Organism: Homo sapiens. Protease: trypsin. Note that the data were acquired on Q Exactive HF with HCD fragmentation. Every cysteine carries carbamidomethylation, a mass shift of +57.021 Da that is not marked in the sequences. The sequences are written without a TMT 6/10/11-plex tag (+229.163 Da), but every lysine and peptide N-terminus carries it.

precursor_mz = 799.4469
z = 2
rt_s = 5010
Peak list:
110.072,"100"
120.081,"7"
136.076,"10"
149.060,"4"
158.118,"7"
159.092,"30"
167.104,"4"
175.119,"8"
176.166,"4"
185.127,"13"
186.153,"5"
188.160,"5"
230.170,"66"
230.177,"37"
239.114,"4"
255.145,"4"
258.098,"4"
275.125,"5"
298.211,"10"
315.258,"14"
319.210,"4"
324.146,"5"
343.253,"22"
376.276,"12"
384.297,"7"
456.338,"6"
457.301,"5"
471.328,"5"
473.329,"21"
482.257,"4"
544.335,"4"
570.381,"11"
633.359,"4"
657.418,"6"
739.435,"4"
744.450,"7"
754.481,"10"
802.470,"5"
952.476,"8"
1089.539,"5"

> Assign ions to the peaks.
y1 +K = 376.28 | y2 +P = 473.33 | y3 +C = 633.36 | b1 +L = 343.25 | b2 +I = 456.34 | b3 +N = 570.38 | b5 +MT = 802.47 | a1 = 315.26 | Y immonium = 136.08 | intact tag = 230.17

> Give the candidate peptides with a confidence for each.
LINMTYCPK
Match confidence: very high, 99%

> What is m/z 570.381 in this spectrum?
Identity of m/z 570.381: b3 - the first 3 residues (LIN), charge 1+.

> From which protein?
MAP kinase-activating death domain protein (MADD, Q8WXG6), residues 1483 to 1491.

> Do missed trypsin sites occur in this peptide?
No site was missed.